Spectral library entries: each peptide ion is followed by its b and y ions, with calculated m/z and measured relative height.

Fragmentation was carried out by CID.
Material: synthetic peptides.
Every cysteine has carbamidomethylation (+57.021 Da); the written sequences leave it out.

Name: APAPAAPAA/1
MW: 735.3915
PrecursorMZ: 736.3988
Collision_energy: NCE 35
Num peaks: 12
240.134 9 b3
258.145 14 y3
329.182 5 y4
337.187 12 b4
400.219 1 y5
408.224 21 b5
479.261 100 b6
497.272 56 y6
568.309 11 y7
576.314 4 b7
647.351 14 b8
665.362 2 y8

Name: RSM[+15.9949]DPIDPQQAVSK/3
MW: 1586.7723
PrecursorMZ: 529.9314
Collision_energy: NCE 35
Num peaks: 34
167.110 1 y3^2
196.092 1 b3^2
234.145 9 y2
244.140 1 b2
266.658 1 y5^2
302.131 11 b5^2
330.687 1 y6^2
333.213 3 y3
358.673 38 b6^2
379.214 100 y7^2
391.176 2 b3
404.250 3 y4
416.187 50 b7^2
436.727 61 y8^2
464.713 4 b8^2
493.269 2 y9^2
506.203 19 b4
528.743 1 b9^2
541.796 10 y10^2
592.772 7 b10^2
599.309 1 y11^2
603.255 27 b5
628.290 7 b11^2
660.367 3 y6
677.825 36 b12^2
716.340 43 b6
716.343 43 y13^2
721.341 8 b13^2
757.420 41 y7
831.367 36 b7
872.447 52 y8
928.419 1 b8
985.531 1 y9
1056.478 1 b9

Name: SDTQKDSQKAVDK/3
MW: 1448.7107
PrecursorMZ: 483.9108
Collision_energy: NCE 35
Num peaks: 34
147.113 10 y1
181.108 1 y3^2
203.066 11 b2
262.140 6 y2
280.637 3 b5^2
280.674 3 y5^2
304.114 6 b3
338.151 1 b6^2
344.703 2 y6^2
361.208 5 y3
388.219 100 y7^2
432.173 27 b4
432.245 27 y4
445.696 12 b8^2
445.733 12 y8^2
509.744 15 b9^2
509.780 15 y9^2
545.262 4 b10^2
560.267 22 b5
560.340 22 y5
573.809 10 y10^2
594.796 4 b11^2
624.333 73 y11^2
652.310 94 b12^2
675.294 47 b6
681.847 8 y12^2
688.399 4 y6
762.326 2 b7
775.431 2 y7
890.385 10 b8
890.458 10 y8
1018.480 2 b9
1018.553 2 y9
1089.517 1 b10

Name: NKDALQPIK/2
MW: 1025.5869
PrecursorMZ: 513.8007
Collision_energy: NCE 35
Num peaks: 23
147.113 2 y1
215.108 1 b4^2
243.145 14 b2
243.158 14 y4^2
260.197 2 y2
271.650 1 b5^2
335.680 1 b6^2
357.250 42 y3
358.172 20 b3
384.206 3 b7^2
392.732 1 y7^2
429.209 7 b4
440.748 3 b8^2
456.779 26 y8^2
485.308 24 y4
542.293 9 b5
598.392 16 y5
669.429 36 y6
670.352 39 b6
767.405 3 b7
784.456 100 y7
880.489 22 b8
912.551 1 y8

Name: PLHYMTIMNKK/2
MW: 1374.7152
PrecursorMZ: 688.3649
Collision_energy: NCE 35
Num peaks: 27
211.144 1 b2
275.208 1 y2
317.191 1 y5^2
348.203 10 b3
372.181 1 b6^2
389.251 3 y3
433.235 1 y7^2
494.243 1 b8^2
511.266 7 b4
514.767 2 y8^2
520.291 8 y4
551.265 1 b9^2
583.296 100 y9^2
615.312 6 b10^2
633.375 6 y5
639.839 14 y10^2
642.307 10 b5
734.423 12 y6
743.354 5 b6
856.439 6 b7
865.463 27 y7
987.479 8 b8
1028.527 39 y8
1101.522 7 b9
1165.586 10 y9
1229.617 7 b10
1278.670 1 y10

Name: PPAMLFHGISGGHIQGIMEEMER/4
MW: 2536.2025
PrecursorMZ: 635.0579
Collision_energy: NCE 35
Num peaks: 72
195.113 1 b2
218.105 1 y3^2
266.150 4 b3
282.626 2 y4^2
304.162 3 y2
347.147 4 y5^2
397.705 26 b7^2
426.215 40 b8^2
434.885 41 b13^3
435.202 41 y3
458.216 5 y11^3
469.210 11 y7^2
472.580 9 b14^3
477.224 11 y12^3
482.757 18 b9^2
496.231 5 y13^3
510.274 9 b5
515.266 61 b15^3
525.241 7 y14^3
526.273 15 b10^2
534.273 74 b16^3
554.784 13 b11^2
561.750 18 y9^2
562.936 59 y15^3
564.245 28 y4
571.968 35 b17^3
581.943 9 y16^3
583.295 21 b12^2
615.648 32 b18^3
618.292 56 y10^2
627.630 17 y17^3
651.824 42 b13^2
657.343 37 b6
658.662 28 b19^3
676.652 9 y18^3
693.287 31 y5
701.677 13 b20^3
708.366 28 b14^2
714.347 12 y19^3
715.332 6 y12^2
743.842 12 y13^2
745.357 11 b21^3
772.396 15 b15^2
787.359 68 y14^2
788.371 26 b22^3
794.402 21 b7
800.906 16 b16^2
814.057 100 y22^3
824.328 44 y6
843.901 26 y15^2
851.423 13 b8
857.448 23 b17^2
872.411 90 y16^2
922.969 7 b18^2
937.412 10 y7
940.941 9 y17^2
964.507 2 b9
987.490 5 b19^2
994.433 43 y8
1014.475 6 y18^2
1051.539 3 b10
1052.011 3 b20^2
1108.561 1 b11
1117.531 1 b21^2
1122.492 24 y9
1165.582 3 b12
1172.056 1 y21^2
1182.053 1 b22^2
1235.576 2 y10
1372.635 1 y11
1429.656 1 y12
1573.710 1 y14

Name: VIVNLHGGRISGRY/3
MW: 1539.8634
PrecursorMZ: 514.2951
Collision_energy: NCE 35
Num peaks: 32
182.081 1 y1
198.106 1 y3^2
213.160 9 b2
298.164 1 y5^2
312.228 2 b3
338.182 1 y2
367.221 1 b7^2
376.214 1 y6^2
395.204 1 y3
404.725 2 y7^2
426.271 2 b4
433.236 15 y8^2
473.783 2 b9^2
482.236 1 y4
501.765 21 y9^2
530.325 1 b10^2
539.355 2 b5
558.307 12 y10^2
573.841 1 b11^2
595.320 1 y5
602.352 1 b12^2
615.329 31 y11^2
664.863 100 y12^2
676.414 3 b6
680.402 3 b13^2
721.405 5 y13^2
733.436 1 b7
751.421 1 y6
790.457 1 b8
808.442 1 y7
865.464 1 y8
1002.523 1 y9

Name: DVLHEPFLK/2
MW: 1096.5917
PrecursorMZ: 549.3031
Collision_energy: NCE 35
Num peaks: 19
215.103 15 b2
233.126 1 b4^2
260.197 4 y2
328.187 3 b3
385.713 57 y6^2
407.265 2 y3
419.708 3 b7^2
442.255 100 y7^2
465.246 18 b4
476.250 1 b8^2
491.790 26 y8^2
504.318 39 y4
594.288 29 b5
633.361 35 y5
691.341 2 b6
770.420 56 y6
838.409 10 b7
883.504 18 y7
951.493 22 b8

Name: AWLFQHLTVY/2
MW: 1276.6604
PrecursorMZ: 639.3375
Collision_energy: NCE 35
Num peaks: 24
182.081 4 y1
258.124 19 b2
281.150 33 y2
316.674 1 y5^2
371.208 12 b3
382.197 3 y3
392.200 1 b6^2
448.742 1 b7^2
495.281 4 y4
499.266 22 b8^2
510.779 3 y8^2
518.276 5 b4
548.801 86 b9^2
603.819 5 y9^2
632.340 8 y5
646.335 1 b5
760.399 9 y6
783.394 6 b6
896.478 15 b7
907.467 35 y7
997.525 100 b8
1020.551 35 y8
1096.594 73 b9
1206.631 1 y9

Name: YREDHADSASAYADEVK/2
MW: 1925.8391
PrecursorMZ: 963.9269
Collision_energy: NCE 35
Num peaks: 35
320.172 3 b2
375.224 5 y3
449.214 4 b3
477.232 4 y9^2
490.251 3 y4
523.220 6 b9^2
561.288 6 y5
564.241 58 b4
566.736 12 b10^2
578.262 2 y11^2
613.780 2 y12^2
682.310 1 y13^2
683.787 13 b12^2
701.300 4 b5
724.351 15 y6
772.337 9 b6
776.819 31 b14^2
795.388 7 y7
841.340 100 b15^2
882.395 27 y16^2
882.420 27 y8
887.364 81 b7
890.874 25 b16^2
953.457 1 y9
1040.490 43 y10
1045.433 10 b9
1132.465 8 b10
1203.503 11 b11
1363.612 36 y13
1366.566 12 b12
1437.603 14 b13
1478.639 1 y14
1552.630 17 b14
1681.672 7 b15
1780.741 3 b16

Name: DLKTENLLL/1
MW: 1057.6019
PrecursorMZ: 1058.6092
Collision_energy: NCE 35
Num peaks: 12
357.213 3 b3
358.270 1 y3
458.261 12 b4
472.313 1 y4
587.304 11 b5
601.356 1 y5
701.346 9 b6
702.403 3 y6
814.430 56 b7
830.498 15 y7
927.515 100 b8
943.582 33 y8

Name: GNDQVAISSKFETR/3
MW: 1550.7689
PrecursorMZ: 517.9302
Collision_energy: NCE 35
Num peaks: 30
172.072 7 b2
175.119 2 y1
203.108 1 y3^2
276.167 17 y2
287.099 8 b3
340.690 5 y5^2
384.206 7 y6^2
405.209 6 y3
415.157 4 b4
427.722 68 y7^2
484.264 20 y8^2
500.757 26 b10^2
519.783 4 y9^2
552.278 13 y4
569.317 100 y10^2
574.291 3 b11^2
585.263 2 b6
633.346 55 y11^2
638.812 2 b12^2
680.373 5 y5
689.336 10 b13^2
690.859 94 y12^2
698.347 9 b7
767.405 3 y6
785.379 1 b8
854.437 9 y7
872.411 1 b9
967.521 1 y8
1000.506 1 b10
1038.558 1 y9